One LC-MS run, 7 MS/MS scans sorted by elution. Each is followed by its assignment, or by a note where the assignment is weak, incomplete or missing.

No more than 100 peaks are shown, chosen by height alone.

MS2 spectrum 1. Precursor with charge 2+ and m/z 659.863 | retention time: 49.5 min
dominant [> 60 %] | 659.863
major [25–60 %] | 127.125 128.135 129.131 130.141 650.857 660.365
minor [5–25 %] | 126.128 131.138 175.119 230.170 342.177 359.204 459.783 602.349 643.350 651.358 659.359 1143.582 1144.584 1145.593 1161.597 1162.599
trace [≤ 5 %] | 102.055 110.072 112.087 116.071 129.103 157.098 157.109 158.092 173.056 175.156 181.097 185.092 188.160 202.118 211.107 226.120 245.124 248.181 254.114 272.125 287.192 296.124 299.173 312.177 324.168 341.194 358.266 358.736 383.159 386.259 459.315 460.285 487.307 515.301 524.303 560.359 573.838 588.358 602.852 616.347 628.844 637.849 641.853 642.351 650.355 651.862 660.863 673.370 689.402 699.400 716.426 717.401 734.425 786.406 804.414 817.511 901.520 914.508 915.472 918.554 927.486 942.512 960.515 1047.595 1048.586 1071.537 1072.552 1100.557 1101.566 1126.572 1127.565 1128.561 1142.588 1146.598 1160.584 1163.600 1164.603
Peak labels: no ion series assigned
Best match: no peptide assigned

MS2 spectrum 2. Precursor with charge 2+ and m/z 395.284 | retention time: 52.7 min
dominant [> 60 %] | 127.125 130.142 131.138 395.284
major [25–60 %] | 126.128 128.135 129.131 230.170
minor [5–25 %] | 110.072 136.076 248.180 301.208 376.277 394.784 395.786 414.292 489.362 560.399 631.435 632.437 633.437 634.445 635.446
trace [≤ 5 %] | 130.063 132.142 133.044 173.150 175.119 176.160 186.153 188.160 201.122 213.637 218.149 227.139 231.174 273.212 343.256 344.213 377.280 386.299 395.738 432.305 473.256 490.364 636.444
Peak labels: no ion series assigned
Best match: no confident match

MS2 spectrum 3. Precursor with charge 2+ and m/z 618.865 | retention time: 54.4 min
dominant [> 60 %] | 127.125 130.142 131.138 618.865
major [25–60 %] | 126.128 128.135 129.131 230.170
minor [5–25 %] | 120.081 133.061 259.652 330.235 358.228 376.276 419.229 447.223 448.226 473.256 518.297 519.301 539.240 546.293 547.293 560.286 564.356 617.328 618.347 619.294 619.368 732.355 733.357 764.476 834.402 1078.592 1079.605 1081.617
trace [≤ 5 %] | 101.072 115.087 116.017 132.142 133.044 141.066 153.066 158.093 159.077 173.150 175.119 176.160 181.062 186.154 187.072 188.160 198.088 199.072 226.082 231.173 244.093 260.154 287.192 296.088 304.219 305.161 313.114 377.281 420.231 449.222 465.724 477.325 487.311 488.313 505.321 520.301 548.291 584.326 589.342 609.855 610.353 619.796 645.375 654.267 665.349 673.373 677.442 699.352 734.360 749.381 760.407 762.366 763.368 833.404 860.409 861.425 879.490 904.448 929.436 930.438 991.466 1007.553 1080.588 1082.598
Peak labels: no ion series assigned
Best match: unidentified

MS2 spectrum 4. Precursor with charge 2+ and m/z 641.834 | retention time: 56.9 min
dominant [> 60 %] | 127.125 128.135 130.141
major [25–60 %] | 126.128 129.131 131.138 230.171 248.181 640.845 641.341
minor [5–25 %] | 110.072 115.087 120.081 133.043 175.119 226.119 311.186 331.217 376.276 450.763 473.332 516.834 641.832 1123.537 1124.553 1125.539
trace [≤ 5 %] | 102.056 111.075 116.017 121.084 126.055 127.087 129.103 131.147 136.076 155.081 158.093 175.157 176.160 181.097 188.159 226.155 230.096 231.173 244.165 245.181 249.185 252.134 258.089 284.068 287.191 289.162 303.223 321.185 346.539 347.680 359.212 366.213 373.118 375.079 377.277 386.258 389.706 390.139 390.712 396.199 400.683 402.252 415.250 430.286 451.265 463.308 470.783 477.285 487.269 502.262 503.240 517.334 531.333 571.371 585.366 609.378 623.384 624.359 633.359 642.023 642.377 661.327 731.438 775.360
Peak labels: no ion series assigned
Best match: none found

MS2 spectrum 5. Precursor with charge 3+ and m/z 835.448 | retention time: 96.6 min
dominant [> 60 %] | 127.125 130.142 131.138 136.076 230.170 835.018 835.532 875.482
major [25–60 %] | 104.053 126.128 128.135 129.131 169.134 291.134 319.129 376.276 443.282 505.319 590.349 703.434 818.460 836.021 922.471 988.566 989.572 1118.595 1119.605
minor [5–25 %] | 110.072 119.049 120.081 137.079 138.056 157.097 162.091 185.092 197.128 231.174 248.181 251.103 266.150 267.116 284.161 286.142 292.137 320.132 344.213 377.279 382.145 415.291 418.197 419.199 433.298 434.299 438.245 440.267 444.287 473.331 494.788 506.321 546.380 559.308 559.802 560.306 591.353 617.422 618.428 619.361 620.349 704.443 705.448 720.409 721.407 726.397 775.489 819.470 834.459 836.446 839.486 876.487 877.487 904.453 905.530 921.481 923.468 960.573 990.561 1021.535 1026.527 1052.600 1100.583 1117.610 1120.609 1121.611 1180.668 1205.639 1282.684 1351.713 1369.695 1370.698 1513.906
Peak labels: no ion series assigned
Best match: unidentified

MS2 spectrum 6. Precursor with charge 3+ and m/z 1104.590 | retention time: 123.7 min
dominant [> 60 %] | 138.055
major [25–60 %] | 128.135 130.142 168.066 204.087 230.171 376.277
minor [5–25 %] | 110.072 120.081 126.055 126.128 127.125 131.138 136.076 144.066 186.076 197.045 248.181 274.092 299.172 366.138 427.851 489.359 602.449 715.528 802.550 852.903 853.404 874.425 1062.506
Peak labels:
| m/z | ion |
|---|---|
| 376.277 | y1 |
| 489.359 | y2 |
| 602.449 | y3 |
| 715.528 | y4 |
| 802.550 | y5 |
| 874.425 | b6 |
| 1062.506 | b8 |
| 299.172 | internal INA |
| 120.081 | immonium F |
| 136.076 | immonium Y |
| 230.171 | intact tag |
| 126.128 | reporter ion |
| 127.125 | reporter ion |
| 128.135 | reporter ion |
| 130.142 | reporter ion |
| 131.138 | reporter ion |
Best match: (tmt)-YGGGFYSTQDTINAIEGLTEYSLLIK(tmt)
Posterior probability: 90%
Alternative assignments: none in contention
Formula: C146[13C]8H237N31[15N]2O47
Monoisotopic mass: 3310.7379 Da
Bonds covered: 7 of 25
Organism: Felis catus

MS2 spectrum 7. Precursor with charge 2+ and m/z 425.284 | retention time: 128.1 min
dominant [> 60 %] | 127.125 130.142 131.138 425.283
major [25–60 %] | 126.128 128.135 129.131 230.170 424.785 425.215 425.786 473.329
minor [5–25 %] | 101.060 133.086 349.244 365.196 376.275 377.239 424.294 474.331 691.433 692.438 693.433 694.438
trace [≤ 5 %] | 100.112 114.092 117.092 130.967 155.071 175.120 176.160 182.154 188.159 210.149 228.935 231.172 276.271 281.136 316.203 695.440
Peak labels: no ion series assigned
Best match: none found

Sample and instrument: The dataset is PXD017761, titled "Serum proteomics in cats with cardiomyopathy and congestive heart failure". Origin (species): Felis catus. Protein cleavage by trypsin. These spectra were measured on Q Exactive.